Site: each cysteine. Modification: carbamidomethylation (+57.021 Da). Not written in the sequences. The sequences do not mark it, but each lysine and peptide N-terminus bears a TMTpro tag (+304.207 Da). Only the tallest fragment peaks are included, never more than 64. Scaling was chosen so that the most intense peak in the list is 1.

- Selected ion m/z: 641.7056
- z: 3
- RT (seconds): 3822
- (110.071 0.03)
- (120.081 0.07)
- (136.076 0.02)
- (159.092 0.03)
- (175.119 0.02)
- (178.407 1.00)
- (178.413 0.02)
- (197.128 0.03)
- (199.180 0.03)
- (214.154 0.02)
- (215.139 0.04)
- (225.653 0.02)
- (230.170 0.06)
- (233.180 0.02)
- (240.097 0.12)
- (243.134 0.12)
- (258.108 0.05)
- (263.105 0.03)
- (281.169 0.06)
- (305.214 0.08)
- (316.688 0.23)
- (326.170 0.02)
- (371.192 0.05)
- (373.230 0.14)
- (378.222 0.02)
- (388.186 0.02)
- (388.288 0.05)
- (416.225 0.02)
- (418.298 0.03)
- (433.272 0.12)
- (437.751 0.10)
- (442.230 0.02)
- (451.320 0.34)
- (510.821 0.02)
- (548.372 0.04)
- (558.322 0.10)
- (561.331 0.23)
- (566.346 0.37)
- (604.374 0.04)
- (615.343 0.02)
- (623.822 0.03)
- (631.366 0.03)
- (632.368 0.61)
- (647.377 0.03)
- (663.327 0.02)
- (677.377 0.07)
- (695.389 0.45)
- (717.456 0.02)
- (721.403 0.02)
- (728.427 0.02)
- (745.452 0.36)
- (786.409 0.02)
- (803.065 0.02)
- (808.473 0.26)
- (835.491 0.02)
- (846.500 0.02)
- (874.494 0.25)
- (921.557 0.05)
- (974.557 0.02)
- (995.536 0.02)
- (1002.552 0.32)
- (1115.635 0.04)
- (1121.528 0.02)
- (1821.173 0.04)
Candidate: QQALEQLLEDK, probability 0.99
Mods: only the fixed ones
Formula: C72[13C]14H145N17[15N]4O27
Monoisotopic mass: 1922.0970 Da
Error: -1.0 ppm
Explained intensity: 62%
Protein match: E3 ubiquitin-protein ligase RNF31 (RNF31, Q96EP0)
Residues: 171-181
Organism: Homo sapiens
Measured neutral mass: 1922.095 Da
Residues the ladder does not order: none
Peak assignments:
- 215.139: int. LE-CO
- 240.097: int. EQ-H2O
- 243.134: int. LE
- 258.108: int. EQ
- 305.214: tag ion
- 371.192: int. LEQ
- 433.272: b1
- 442.230: int. QALE
- 451.320: y1
- 561.331: b2
- 566.346: y2
- 604.374: a3
- 615.343: b3-NH3
- 632.368: b3
- 677.377: y3-H2O
- 695.389: y3
- 717.456: a4
- 728.427: b4-NH3
- 745.452: b4
- 808.473: y4
- 846.500: a5
- 874.494: b5
- 921.557: y5
- 974.557: a6
- 1002.552: b6
- 1115.635: b7

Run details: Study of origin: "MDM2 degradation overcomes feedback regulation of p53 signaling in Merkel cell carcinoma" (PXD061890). Species of origin: Homo sapiens. Proteolysis: trypsin. Spectra were acquired by HCD fragmentation; the instrument was Orbitrap Fusion Lumos.